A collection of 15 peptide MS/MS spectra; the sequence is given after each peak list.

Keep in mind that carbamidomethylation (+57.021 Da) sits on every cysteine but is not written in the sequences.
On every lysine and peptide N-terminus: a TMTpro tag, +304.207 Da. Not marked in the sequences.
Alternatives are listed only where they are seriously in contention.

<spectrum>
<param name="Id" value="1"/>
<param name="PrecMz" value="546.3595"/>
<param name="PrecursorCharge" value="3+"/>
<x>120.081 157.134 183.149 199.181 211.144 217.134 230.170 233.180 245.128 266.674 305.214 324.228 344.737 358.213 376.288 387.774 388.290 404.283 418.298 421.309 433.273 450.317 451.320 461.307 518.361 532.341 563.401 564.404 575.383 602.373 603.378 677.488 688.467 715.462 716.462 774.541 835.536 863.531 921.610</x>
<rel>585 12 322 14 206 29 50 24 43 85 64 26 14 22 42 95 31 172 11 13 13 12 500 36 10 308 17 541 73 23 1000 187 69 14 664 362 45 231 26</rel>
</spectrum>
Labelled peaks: y1 +K at 451.320, y2 +L at 564.404, y3 +L at 677.488, y4 +P at 774.541, y4++ at 387.774, y5 +F at 921.610, y5++ at 461.307, b1 +V at 404.283, b2 +Q at 532.341, b3 +A at 603.378, b4 +I at 716.462, b5 +F at 863.531, a1 at 376.288, a3 at 575.383, a4 at 688.467, a5 at 835.536, internal-PL-CO at 183.149, internal-PL at 211.144, internal-FP-CO at 217.134, internal-FP at 245.128, internal-PLL at 324.228, internal-IFP at 358.213, imm F at 120.081, whole tag at 305.214
Potential peptides:
#1 VQAIFPLLK, confident, 99%
Elemental formula: C67[13C]14H135N13[15N]4O17
Calculated monoisotopic mass: 1636.0573 Da
Share of listed intensity explained: 94%
Protein match: von Willebrand factor (VWF, A0A9F2R5I8)
Organism: Python bivittatus
Measured neutral mass: 1636.057 Da
Order taken from the database: none

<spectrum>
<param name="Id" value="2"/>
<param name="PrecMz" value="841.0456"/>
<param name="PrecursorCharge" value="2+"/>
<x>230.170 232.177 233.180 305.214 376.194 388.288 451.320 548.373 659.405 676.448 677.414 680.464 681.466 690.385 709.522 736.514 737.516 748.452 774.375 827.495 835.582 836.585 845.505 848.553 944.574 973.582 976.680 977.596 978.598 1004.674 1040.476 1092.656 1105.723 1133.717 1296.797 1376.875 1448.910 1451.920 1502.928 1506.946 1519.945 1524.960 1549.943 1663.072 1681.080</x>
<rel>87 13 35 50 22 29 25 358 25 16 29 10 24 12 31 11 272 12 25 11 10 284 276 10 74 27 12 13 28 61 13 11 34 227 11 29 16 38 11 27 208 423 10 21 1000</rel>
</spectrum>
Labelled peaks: y1 +K at 451.320, y2 +P at 548.373, y3 +E at 677.414, y4 +A at 748.452, y5 +P at 845.505, y6 +V at 944.574, b1 +K at 737.516, b2 +V at 836.585, b4 +PA at 1004.674, b5 +E at 1133.717, y3-H2O at 659.405, y5-H2O at 827.495, a1 at 709.522, a4 at 976.680, a5 at 1105.723, parent at 1681.080, whole tag at 305.214
Potential peptides:
#1 KVPAEPK, confident, 99%
Elemental formula: C59[13C]21H136N12[15N]6O19
Calculated monoisotopic mass: 1680.0756 Da
Share of listed intensity explained: 70%
Protein match: Titin (TTN, A0A9F5I8Y1)
Organism: Python bivittatus
Measured neutral mass: 1680.077 Da
Order taken from the database: none

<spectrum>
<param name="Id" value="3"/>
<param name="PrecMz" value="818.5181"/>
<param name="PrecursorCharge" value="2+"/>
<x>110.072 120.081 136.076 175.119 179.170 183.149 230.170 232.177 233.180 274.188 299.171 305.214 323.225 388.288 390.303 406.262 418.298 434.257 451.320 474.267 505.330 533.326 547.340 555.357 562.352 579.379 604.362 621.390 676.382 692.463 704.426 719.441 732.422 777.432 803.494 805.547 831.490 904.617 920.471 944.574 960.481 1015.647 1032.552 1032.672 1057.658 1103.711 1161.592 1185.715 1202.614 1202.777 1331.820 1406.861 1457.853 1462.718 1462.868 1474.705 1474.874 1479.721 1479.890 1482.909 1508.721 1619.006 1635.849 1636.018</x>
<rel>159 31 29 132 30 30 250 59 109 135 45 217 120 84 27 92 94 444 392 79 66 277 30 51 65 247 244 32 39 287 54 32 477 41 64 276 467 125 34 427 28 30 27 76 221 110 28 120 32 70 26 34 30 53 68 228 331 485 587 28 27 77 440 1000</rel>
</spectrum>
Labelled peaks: y1 +K at 451.320, y2 +Q at 579.379, y3 +L at 692.463, y4 +L at 805.547, y5 +V at 904.617, y6 +Q at 1032.672, y7 +A at 1103.711, y8 +V at 1202.777, b1 +E at 434.257, b2 +V at 533.326, b3 +A at 604.362, b4 +Q at 732.422, b5 +V at 831.490, b6 +L at 944.574, b7 +L at 1057.658, b8 +Q at 1185.715, y2-NH3 at 562.352, y6-NH3 at 1015.647, a1 at 406.262, a2 at 505.330, a4 at 704.426, a5 at 803.494, internal-VAQ at 299.171, whole tag at 305.214
Potential peptides:
#1 EVAQVLLQK, confident, 99%
Elemental formula: C62[13C]14H132N14[15N]4O20
Calculated monoisotopic mass: 1635.0216 Da
Share of listed intensity explained: 49%
Protein match: Methylmalonic aciduria type A protein, mitochondrial isoform X1 (MMAA, A0A9F2R6S9)
Organism: Python bivittatus
Measured neutral mass: 1635.022 Da
Order taken from the database: none

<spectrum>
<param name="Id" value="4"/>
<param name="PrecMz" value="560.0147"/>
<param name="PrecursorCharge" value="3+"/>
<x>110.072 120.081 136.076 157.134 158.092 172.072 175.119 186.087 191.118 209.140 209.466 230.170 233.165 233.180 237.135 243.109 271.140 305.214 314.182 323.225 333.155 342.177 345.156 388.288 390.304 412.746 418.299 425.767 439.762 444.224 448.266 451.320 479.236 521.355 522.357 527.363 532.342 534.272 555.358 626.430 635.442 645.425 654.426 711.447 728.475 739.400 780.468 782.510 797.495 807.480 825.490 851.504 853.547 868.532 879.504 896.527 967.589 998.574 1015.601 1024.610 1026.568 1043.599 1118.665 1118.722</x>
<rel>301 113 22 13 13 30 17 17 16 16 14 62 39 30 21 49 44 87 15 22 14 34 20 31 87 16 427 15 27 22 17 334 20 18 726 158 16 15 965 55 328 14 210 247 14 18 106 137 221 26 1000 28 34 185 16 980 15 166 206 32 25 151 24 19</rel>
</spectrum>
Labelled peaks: y1 +K at 451.320, y2 +A at 522.357, y3 +I at 635.442, y4 +F at 782.510, y5 +A at 853.547, y6 +N at 967.589, y7 +G at 1024.610, b1 +I at 418.299, b2 +H at 555.358, b3 +V at 654.426, b4 +G at 711.447, b5 +N at 825.490, b6 +A at 896.527, b7 +F at 1043.599, b5-H2O at 807.480, b6-NH3 at 879.504, b6-H2O++ at 439.762, b7-NH3 at 1026.568, a1 at 390.304, a2 at 527.363, a3 at 626.430, a5 at 797.495, a6 at 868.532, a7 at 1015.601, internal-NA-CO at 158.092, internal-GN at 172.072, internal-NA at 186.087, internal-HV-CO at 209.140, internal-HV at 237.135, internal-GNA at 243.109, internal-VGN at 271.140, internal-NAF at 333.155, internal-VGNA at 342.177, imm H at 110.072, imm F at 120.081, whole tag at 305.214
Potential peptides:
#1 IHVGNAFIAK, confident, 99%
Elemental formula: C66[13C]14H130N16[15N]4O18
Calculated monoisotopic mass: 1677.0223 Da
Share of listed intensity explained: 90%
Protein match: Dual specificity protein phosphatase (DUSP3, A0A9F2QC40)
Organism: Python bivittatus
Measured neutral mass: 1677.022 Da
Order taken from the database: none

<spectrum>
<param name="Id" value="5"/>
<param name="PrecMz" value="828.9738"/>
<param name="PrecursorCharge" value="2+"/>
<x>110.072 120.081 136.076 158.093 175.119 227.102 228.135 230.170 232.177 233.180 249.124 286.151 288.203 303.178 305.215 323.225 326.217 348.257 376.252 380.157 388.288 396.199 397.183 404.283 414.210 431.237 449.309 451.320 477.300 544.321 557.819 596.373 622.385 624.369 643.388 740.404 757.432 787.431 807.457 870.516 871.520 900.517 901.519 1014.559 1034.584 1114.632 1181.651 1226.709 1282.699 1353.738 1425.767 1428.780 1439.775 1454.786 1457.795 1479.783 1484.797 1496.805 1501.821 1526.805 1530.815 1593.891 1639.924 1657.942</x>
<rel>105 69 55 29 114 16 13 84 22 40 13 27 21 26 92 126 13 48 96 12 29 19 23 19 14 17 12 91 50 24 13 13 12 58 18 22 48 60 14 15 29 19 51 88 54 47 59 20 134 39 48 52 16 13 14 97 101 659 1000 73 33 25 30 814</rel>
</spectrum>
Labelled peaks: y1 +R at 175.119, y2 +Q at 303.178, y3 +Q at 431.237, y4 +L at 544.321, y5 +V at 643.388, y6 +N at 757.432, y7 +L at 870.516, b1 +A at 376.252, b2 +T at 477.300, b3 +F at 624.369, b4 +Y at 787.431, b5 +L at 900.517, b6 +N at 1014.559, b8 +VL at 1226.709, y1-NH3 at 158.093, y2-NH3 at 286.151, y3-NH3 at 414.210, y6-NH3 at 740.404, a1 at 348.257, a2 at 449.309, a3 at 596.373, imm F at 120.081, imm Y at 136.076, whole tag at 305.215
Potential peptides:
#1 ATFYLNVLQQR, confident, 99%
Elemental formula: C70[13C]7H122N18[15N]2O20
Calculated monoisotopic mass: 1655.9320 Da
Share of listed intensity explained: 20%
Protein match: Coatomer subunit gamma (COPG2, A0A9F5N669)
Organism: Python bivittatus
Measured neutral mass: 1655.933 Da
Order taken from the database: none

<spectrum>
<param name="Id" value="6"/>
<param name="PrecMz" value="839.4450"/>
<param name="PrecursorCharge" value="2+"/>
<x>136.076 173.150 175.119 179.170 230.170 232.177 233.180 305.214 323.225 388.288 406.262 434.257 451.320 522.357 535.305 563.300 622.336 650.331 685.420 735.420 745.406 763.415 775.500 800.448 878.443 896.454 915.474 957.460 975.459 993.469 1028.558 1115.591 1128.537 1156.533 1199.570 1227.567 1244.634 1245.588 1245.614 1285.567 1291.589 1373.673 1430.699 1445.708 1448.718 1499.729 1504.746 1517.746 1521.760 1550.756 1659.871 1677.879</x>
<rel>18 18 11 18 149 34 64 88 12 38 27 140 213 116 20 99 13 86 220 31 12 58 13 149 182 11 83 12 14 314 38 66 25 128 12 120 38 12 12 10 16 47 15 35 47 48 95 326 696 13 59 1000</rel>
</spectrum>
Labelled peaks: y1 +K at 451.320, y2 +A at 522.357, y3 +Y at 685.420, y4 +D at 800.448, y5 +D at 915.474, y6 +L at 1028.558, y7 +S at 1115.591, y8 +E at 1244.634, b1 +E at 434.257, b2 +E at 563.300, b3 +S at 650.331, b4 +L at 763.415, b5 +D at 878.443, b6 +D at 993.469, b7 +Y at 1156.533, b8 +A at 1227.567, b4-H2O at 745.406, b6-H2O at 975.459, a1 at 406.262, a2 at 535.305, a3 at 622.336, a4 at 735.420, a7 at 1128.537, a8 at 1199.570, parent at 1677.879, imm Y at 136.076, whole tag at 305.214
Potential peptides:
#1 EESLDDYAK, confident, 99%
Elemental formula: C61[13C]14H118N12[15N]4O26
Calculated monoisotopic mass: 1676.8754 Da
Share of listed intensity explained: 65%
Protein match: Carnitine O-palmitoyltransferase 1, muscle isoform (CPT1B, A0A9F2REA5)
Organism: Python bivittatus
Measured neutral mass: 1676.875 Da
Order taken from the database: none

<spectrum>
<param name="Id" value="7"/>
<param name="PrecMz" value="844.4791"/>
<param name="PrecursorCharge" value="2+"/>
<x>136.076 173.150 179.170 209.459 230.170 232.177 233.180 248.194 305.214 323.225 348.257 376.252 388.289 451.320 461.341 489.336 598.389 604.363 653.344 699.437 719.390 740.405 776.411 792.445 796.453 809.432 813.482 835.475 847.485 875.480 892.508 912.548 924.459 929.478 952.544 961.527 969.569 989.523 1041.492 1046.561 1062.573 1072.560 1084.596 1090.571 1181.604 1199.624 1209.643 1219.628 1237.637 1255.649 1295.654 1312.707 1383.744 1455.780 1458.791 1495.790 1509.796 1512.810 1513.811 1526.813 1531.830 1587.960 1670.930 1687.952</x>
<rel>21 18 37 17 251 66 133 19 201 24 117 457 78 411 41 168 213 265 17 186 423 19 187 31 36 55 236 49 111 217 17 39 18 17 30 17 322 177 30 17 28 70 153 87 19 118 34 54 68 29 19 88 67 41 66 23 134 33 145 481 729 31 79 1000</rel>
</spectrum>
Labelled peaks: y1 +K at 451.320, y2 +F at 598.389, y3 +T at 699.437, y4 +N at 813.482, y5 +V at 912.548, y6 +G at 969.569, y7 +D at 1084.596, y8 +D at 1199.624, y9 +I at 1312.707, b1 +A at 376.252, b2 +I at 489.336, b3 +D at 604.363, b4 +D at 719.390, b5 +G at 776.411, b6 +V at 875.480, b7 +N at 989.523, b8 +T at 1090.571, b9 +F at 1237.637, y4-NH3 at 796.453, y6-NH3 at 952.544, y8-H2O at 1181.604, b8-H2O at 1072.560, b9-H2O at 1219.628, a1 at 348.257, a2 at 461.341, a6 at 847.485, a7 at 961.527, a8 at 1062.573, a9 at 1209.643, parent-H2O++ at 835.475, parent at 1687.952, whole tag at 305.214
Potential peptides:
#1 AIDDGVNTFK, confident, 99%
Elemental formula: C63[13C]14H124N14[15N]4O23
Calculated monoisotopic mass: 1686.9438 Da
Share of listed intensity explained: 67%
Protein match: T-complex protein 1 subunit theta (CCT8, A0A9F2WJ92)
Organism: Python bivittatus
Measured neutral mass: 1686.944 Da
Order taken from the database: none

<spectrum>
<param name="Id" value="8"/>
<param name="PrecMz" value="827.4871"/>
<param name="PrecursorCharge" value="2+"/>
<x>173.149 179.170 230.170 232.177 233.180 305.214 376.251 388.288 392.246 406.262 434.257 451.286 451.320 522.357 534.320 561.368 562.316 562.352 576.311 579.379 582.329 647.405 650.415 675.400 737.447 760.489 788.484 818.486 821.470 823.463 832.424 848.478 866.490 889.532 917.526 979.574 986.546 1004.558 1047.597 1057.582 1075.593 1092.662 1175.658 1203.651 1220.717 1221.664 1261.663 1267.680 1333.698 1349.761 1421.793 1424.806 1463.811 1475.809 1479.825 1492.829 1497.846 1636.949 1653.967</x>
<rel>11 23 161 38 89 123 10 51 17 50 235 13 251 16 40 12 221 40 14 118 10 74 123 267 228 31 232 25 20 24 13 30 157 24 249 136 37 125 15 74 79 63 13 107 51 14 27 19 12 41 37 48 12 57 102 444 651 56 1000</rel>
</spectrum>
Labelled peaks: y1 +K at 451.320, y2 +Q at 579.379, y3 +A at 650.415, y4 +S at 737.447, y5 +E at 866.490, y6 +L at 979.574, y7 +L at 1092.662, y8 +Q at 1220.717, b1 +E at 434.257, b2 +Q at 562.316, b3 +L at 675.400, b4 +L at 788.484, b5 +E at 917.526, b6 +S at 1004.558, b7 +A at 1075.593, b8 +Q at 1203.651, y2-H2O at 561.368, y2-NH3 at 562.352, y5-H2O at 848.478, b6-H2O at 986.546, b7-H2O at 1057.582, a1 at 406.262, a2 at 534.320, a3 at 647.405, a4 at 760.489, a5 at 889.532, a7 at 1047.597, a8 at 1175.658, parent-H2O++ at 818.486, parent at 1653.967, whole tag at 305.214
Potential peptides:
#1 EQLLESAQK, confident, 99%
Elemental formula: C60[13C]14H126N14[15N]4O23
Calculated monoisotopic mass: 1652.9594 Da
Share of listed intensity explained: 68%
Protein match: CAP-Gly domain-containing linker protein 1 isoform X1 (CLIP1, A0A9F5INY3)
Organism: Python bivittatus
Measured neutral mass: 1652.960 Da
Order taken from the database: none

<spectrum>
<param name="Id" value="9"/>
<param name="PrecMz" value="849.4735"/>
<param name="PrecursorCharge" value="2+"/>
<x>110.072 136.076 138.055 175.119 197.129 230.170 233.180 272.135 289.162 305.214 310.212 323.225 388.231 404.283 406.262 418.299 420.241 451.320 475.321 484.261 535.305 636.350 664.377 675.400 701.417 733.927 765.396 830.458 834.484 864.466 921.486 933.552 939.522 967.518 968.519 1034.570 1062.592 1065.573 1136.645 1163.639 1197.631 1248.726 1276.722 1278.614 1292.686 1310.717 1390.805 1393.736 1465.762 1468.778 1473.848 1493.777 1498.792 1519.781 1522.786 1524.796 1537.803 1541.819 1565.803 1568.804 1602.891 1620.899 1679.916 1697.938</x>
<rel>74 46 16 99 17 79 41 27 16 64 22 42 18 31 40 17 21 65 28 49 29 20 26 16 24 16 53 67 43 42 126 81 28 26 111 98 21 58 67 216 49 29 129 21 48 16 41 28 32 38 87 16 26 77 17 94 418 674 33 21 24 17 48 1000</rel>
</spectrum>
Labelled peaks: y1 +R at 175.119, y2 +N at 289.162, y3 +V at 388.231, y5 +YI at 664.377, y7 +GI at 834.484, y8 +V at 933.552, y9 +E at 1062.592, y10 +T at 1163.639, y11 +E at 1292.686, b1 +T at 406.262, b2 +E at 535.305, b3 +T at 636.350, b4 +E at 765.396, b5 +V at 864.466, b6 +G at 921.486, b7 +I at 1034.570, b8 +Y at 1197.631, b9 +I at 1310.717, y2-NH3 at 272.135, parent at 1697.938, imm Y at 136.076, whole tag at 305.214
Potential peptides:
#1 TETEVGIYIVNR, confident, 99%
Elemental formula: C69[13C]7H125N17[15N]2O24
Calculated monoisotopic mass: 1696.9320 Da
Share of listed intensity explained: 44%
Protein match: Serine protease 23 (PRSS23, A0A9F3QUH7)
Organism: Python bivittatus
Measured neutral mass: 1696.932 Da
Order taken from the database: none

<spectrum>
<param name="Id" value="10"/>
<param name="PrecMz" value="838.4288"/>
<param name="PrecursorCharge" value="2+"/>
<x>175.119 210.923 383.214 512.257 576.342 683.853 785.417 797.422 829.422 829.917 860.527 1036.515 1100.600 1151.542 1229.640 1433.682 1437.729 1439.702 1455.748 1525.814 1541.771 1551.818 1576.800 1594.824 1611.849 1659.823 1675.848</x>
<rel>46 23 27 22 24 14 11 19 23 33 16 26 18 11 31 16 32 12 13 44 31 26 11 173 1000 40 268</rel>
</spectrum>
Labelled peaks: y1 +R at 175.119, y3 +HA at 383.214, y4 +E at 512.257, b2 +RD at 576.342, y9-CH4SO at 1036.515, y10-CH4SO at 1151.542, b7-CH4SO at 1100.600, b8-CH4SO at 1229.640, parent-H2O++ at 829.422, parent-NH3++ at 829.917, parent at 1675.848
Potential peptides:
#1 RDQALM(+15.99)EEHAR, probable, 90%
Elemental formula: C62[13C]7H115N21[15N]2O23S
Calculated monoisotopic mass: 1674.8432 Da
Share of listed intensity explained: 26%
Protein match: Alpha-actinin-1 isoform X4 (ACTN1, A0A9F2QB36)
Organism: Python bivittatus
Measured neutral mass: 1674.843 Da
Order taken from the database: R1-D2, Q3-E7, H9-A10

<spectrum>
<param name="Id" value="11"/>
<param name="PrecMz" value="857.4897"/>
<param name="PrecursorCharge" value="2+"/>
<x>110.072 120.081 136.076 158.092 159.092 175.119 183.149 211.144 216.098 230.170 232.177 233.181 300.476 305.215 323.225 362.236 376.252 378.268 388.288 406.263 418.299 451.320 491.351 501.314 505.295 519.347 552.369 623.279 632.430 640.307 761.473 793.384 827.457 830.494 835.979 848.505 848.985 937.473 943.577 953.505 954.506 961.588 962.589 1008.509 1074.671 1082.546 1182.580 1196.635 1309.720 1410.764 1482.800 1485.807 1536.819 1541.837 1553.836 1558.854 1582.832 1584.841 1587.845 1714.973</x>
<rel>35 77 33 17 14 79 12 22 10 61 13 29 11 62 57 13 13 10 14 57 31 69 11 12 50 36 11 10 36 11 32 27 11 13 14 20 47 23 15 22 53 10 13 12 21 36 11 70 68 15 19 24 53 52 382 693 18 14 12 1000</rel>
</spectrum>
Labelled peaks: y1 +R at 175.119, y5 at 640.307, y8 +SLL at 953.505, y9 +E at 1082.546, b1 +T at 406.263, b2 +I at 519.347, b3 +L at 632.430, b4 +E at 761.473, b5 +S at 848.505, b6 +L at 961.588, b7 +L at 1074.671, y1-NH3 at 158.092, y5-NH3 at 623.279, b5-H2O at 830.494, b6-H2O at 943.577, a1 at 378.268, a2 at 491.351, imm Y at 136.076, whole tag at 305.215
Potential peptides:
#1 TILESLLSQYSR, probable, 90%
Elemental formula: C70[13C]7H129N17[15N]2O24
Calculated monoisotopic mass: 1712.9633 Da
Share of listed intensity explained: 14%
Protein match: Zinc finger ZZ-type and EF-hand domain-containing protein 1 (ZZEF1, A0A9F2PMP2)
Organism: Python bivittatus
Measured neutral mass: 1712.965 Da
Order taken from the database: S8-S11

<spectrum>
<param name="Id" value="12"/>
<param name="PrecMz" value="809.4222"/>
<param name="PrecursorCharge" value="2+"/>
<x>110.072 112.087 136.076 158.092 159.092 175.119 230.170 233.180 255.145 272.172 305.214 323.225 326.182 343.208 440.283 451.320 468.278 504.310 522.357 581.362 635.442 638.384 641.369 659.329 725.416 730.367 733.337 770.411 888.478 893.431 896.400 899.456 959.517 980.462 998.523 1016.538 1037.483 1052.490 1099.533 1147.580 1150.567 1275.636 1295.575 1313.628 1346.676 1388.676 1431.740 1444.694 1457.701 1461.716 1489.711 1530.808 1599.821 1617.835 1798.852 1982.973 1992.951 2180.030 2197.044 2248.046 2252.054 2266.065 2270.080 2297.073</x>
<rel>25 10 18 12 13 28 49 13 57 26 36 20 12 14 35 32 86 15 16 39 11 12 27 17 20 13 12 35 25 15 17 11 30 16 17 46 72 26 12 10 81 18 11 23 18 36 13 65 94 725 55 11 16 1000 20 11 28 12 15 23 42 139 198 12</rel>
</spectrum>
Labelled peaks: y1 +R at 175.119, y2 +P at 272.172, y3 +A at 343.208, y6 +GMQ at 659.329, y7 +A at 730.367, y8 +Y at 893.431, y9 +S at 980.462, y10 +G at 1037.483, y11 +L at 1150.567, b1 +Y at 468.278, b2 +L at 581.362, b3 +G at 638.384, b4 +S at 725.416, b5 +Y at 888.478, b6 +A at 959.517, b7 +G at 1016.538, b8 +M at 1147.580, b9 +Q at 1275.636, b10 +A at 1346.676, y1-NH3 at 158.092, y2-NH3 at 255.145, y3-NH3 at 326.182, b7-H2O at 998.523, a1 at 440.283, parent at 1617.835, imm R-NH3 at 112.087, imm Y at 136.076, whole tag at 305.214
Potential peptides:
#1 YLGSYAGMQAPR, confident, 99%
Elemental formula: C66[13C]7H113N17[15N]2O20S
Calculated monoisotopic mass: 1616.8306 Da
Share of listed intensity explained: 49%
Protein match: Ankyrin-3 isoform X1 (ANK3, A0A9F2R2N3)
Organism: Python bivittatus
Measured neutral mass: 1616.830 Da
Order taken from the database: none

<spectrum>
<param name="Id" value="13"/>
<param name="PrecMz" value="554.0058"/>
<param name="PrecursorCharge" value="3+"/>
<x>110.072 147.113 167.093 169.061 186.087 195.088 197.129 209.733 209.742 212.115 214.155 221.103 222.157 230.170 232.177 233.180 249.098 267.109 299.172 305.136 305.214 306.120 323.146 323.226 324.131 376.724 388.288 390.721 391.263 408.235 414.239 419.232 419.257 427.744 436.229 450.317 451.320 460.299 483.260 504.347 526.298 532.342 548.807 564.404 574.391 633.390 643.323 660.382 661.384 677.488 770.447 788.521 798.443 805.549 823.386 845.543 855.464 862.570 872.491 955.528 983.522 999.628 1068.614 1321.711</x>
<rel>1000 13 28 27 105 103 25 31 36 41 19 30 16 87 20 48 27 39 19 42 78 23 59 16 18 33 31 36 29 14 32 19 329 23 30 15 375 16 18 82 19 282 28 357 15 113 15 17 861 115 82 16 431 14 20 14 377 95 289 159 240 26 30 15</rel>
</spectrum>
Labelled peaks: y1 +K at 451.320, y2 +L at 564.404, y3 +I at 677.488, y4 +Q at 805.549, y5 +G at 862.570, y6 +H at 999.628, b1 +N at 419.257, b2 +L at 532.342, b3 +E at 661.384, b4 +H at 798.443, b5 +G at 855.464, b6 +Q at 983.522, b7++ +I at 548.807, y4-NH3 at 788.521, y5-NH3 at 845.543, b4-H2O++ at 390.721, b5-H2O++ at 419.232, b6-H2O++ at 483.260, a1 at 391.263, a2 at 504.347, a3 at 633.390, a4 at 770.447, a6 at 955.528, internal-HG-CO at 167.093, internal-GQ at 186.087, internal-HG at 195.088, internal-EH-H2O at 249.098, internal-EH at 267.109, internal-GQI at 299.172, internal-EHG-H2O at 306.120, internal-HGQ at 323.146, internal-EHG at 324.131, internal-HGQI at 436.229, imm H at 110.072, whole tag at 305.214
Potential peptides:
#1 NLEHGQILK, confident, 99%
Elemental formula: C62[13C]14H128N16[15N]4O20
Calculated monoisotopic mass: 1658.9965 Da
Share of listed intensity explained: 84%
Protein match: Glycerol-3-phosphate dehydrogenase [NAD(+)] (GPD1, A0A9F5N245)
Organism: Python bivittatus
Measured neutral mass: 1658.996 Da
Order taken from the database: none

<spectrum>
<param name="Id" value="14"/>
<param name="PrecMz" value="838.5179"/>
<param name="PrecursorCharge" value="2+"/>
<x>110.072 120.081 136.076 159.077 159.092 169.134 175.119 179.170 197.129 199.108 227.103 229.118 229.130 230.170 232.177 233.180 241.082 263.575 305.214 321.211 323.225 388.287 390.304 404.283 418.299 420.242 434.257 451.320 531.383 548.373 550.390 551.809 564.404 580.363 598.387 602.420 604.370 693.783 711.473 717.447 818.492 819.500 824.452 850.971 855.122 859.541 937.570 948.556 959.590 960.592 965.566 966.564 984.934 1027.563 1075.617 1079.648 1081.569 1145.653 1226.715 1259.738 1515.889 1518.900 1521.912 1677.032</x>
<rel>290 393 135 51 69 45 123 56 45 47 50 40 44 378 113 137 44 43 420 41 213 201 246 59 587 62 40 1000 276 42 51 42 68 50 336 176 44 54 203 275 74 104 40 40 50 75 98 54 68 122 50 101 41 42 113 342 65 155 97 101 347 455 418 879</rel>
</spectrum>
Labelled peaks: y1 +K at 451.320, y2 +F at 598.387, y3 +L at 711.473, y5 +TF at 959.590, y7 +AD at 1145.653, b1 +L at 418.299, b2 +I at 531.383, b3 +A at 602.420, b4 +D at 717.447, b5 +T at 818.492, b6 +F at 965.566, a1 at 390.304, a6 at 937.570, imm F at 120.081, whole tag at 305.214
Potential peptides:
#1 LIADTFLFK, confident, 99%
Elemental formula: C69[13C]14H132N12[15N]4O19
Calculated monoisotopic mass: 1675.0206 Da
Share of listed intensity explained: 41%
Protein match: isopentenyl-diphosphate Delta-isomerase (LOC103058764, A0A9F2KWL2)
Organism: Python bivittatus
Measured neutral mass: 1675.021 Da
Order taken from the database: none

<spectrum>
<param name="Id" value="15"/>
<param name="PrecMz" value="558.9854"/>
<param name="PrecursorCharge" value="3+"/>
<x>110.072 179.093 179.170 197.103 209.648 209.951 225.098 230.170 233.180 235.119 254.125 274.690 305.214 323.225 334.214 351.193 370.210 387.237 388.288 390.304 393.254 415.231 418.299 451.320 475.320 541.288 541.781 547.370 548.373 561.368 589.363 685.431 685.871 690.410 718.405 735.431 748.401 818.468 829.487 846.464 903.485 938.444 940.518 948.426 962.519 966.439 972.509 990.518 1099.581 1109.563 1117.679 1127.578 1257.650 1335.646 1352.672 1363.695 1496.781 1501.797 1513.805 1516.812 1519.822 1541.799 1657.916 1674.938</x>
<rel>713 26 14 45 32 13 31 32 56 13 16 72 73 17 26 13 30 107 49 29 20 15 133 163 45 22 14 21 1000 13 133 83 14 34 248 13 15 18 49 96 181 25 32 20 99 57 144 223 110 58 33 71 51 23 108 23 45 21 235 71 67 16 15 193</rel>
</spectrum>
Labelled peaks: y1 +K at 451.320, y2 +P at 548.373, y2++ at 274.690, y3 +H at 685.431, y5 +GS at 829.487, y9 at 1257.650, b1 +L at 418.299, b2 +G at 475.320, b3 +N at 589.363, b4 +E at 718.405, b5 +Q at 846.464, b6 +G at 903.485, b7 +S at 990.518, b8 +H at 1127.578, y6-NH3 at 940.518, b7-H2O at 972.509, b8-H2O at 1109.563, a1 at 390.304, a3 at 561.368, a4 at 690.410, a5 at 818.468, a7 at 962.519, a8 at 1099.581, parent at 1674.938, internal-SH-CO at 197.103, internal-SH at 225.098, internal-HP at 235.119, imm H at 110.072, whole tag at 305.214
Potential peptides:
#1 LGNEQGSHPK, confident, 99%
Elemental formula: C60[13C]14H121N17[15N]4O22
Calculated monoisotopic mass: 1673.9346 Da
Share of listed intensity explained: 76%
Protein match: Myosin-11 isoform X1 (MYH11, A0A9F5IT46)
Organism: Python bivittatus
Measured neutral mass: 1673.934 Da
Order taken from the database: none

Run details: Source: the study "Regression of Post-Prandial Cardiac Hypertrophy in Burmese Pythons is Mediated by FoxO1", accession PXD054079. The sample was obtained from Python bivittatus. Protease for the digest: trypsin. Source instrument: Q Exactive HF-X. Fragments with a clear isotope pattern were recalculated as singly charged ions.